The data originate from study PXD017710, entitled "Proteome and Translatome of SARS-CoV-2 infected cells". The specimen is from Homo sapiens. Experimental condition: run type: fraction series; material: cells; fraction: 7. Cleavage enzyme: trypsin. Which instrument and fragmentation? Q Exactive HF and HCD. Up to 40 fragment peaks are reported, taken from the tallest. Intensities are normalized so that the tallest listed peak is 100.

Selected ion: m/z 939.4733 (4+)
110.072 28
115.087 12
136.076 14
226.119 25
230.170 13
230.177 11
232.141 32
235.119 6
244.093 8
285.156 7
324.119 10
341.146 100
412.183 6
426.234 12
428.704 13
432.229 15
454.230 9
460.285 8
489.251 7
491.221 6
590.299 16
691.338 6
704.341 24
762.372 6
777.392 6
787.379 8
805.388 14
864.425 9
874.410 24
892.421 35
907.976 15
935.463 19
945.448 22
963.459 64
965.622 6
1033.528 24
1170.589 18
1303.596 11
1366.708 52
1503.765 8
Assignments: y2 (232.141), y5 (491.221), y7 (691.338), y8 (762.372), y11 (1033.528), y12 (1170.589), y14 (1366.708), y15 (1503.765), b2 (432.229), b3 (489.251), b4 (590.299), b5 (704.341), b6 (805.388), b7 (892.421), b8 (963.459), b11 (1303.596), b6-H2O (787.379), b7-H2O (874.410), b8-H2O (945.448), a6 (777.392), a7 (864.425), a8 (935.463), internal PQ (226.119), internal HP (235.119), internal QD (244.093), internal AVN (285.156), internal PQD (341.146), internal APQD (412.183), internal PQDI (454.230), immonium H (110.072), immonium Y (136.076), cleaved tag (230.170)
Sequences that fit:
* (tmt)-SN(deam)GTNTSAPQDIYAVNGIAFHPVHGTLATVGSDGR [highly likely, 90%]
Mods: a TMT 6/10/11-plex tag on the N-terminus and deamidation on N2; Elemental formula: C159[13C]4H253N46[15N]O55; Share of listed intensity explained: 88%; Cleavages seen: 16 of 34; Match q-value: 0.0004; Neutral mass: 3753.864 Da; Residues the ladder does not order: S1-N2, P9-D11, I12-F20, P22-V23, G25-L27, T29-V30, G31-D33, G34-R35